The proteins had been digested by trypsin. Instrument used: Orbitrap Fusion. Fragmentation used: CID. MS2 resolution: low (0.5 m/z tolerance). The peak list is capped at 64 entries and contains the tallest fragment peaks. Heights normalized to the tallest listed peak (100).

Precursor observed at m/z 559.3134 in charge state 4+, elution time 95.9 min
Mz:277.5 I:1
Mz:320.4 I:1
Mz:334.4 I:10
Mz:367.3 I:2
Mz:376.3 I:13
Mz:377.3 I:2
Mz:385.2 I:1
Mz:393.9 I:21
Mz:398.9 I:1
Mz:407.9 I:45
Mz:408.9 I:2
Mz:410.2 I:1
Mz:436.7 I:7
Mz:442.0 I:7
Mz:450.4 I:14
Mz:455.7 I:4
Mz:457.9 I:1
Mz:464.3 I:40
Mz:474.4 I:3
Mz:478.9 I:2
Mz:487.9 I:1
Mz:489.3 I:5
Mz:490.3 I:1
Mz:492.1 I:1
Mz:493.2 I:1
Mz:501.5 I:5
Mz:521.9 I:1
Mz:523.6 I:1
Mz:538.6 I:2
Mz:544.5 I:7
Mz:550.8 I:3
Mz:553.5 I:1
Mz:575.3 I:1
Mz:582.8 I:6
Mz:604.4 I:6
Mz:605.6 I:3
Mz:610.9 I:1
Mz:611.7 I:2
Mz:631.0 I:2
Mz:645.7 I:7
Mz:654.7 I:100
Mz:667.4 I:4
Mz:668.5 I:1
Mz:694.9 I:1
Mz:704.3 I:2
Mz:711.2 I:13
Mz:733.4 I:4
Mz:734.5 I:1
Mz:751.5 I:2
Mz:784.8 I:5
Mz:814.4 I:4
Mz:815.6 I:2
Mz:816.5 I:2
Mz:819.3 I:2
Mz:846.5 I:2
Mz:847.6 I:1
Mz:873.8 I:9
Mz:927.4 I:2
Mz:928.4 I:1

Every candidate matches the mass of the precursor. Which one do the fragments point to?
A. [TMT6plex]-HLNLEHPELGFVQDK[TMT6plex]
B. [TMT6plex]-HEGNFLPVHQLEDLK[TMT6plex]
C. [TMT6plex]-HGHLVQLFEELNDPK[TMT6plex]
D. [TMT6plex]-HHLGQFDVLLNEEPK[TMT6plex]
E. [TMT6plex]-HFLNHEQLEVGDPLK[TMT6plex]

It's B: [TMT6plex]-HEGNFLPVHQLEDLK[TMT6plex]. Matched b and y ions per candidate: 4 for A, 28 for B, 9 for C, 7 for D and 7 for E.

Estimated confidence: very strong, 99%
Interpreted peaks:
m/z 654.7: y9++
m/z 407.9: b5++
m/z 464.3: b6++
m/z 711.2: y10++
m/z 376.3: y1
m/z 334.4: b4++
m/z 873.8: b13++
m/z 604.4: y3
m/z 489.3: y2
m/z 733.4: y4
m/z 814.4: b5
m/z 667.4: b4
m/z 605.6: y3 M+1
m/z 846.5: y5
m/z 815.6: b5 M+1
m/z 631.0: b9++
m/z 377.3: y1 M+1
m/z 490.3: y2 M+1
m/z 734.5: y4 M+1
m/z 668.5: b4 M+1
m/z 847.6: y5 M+1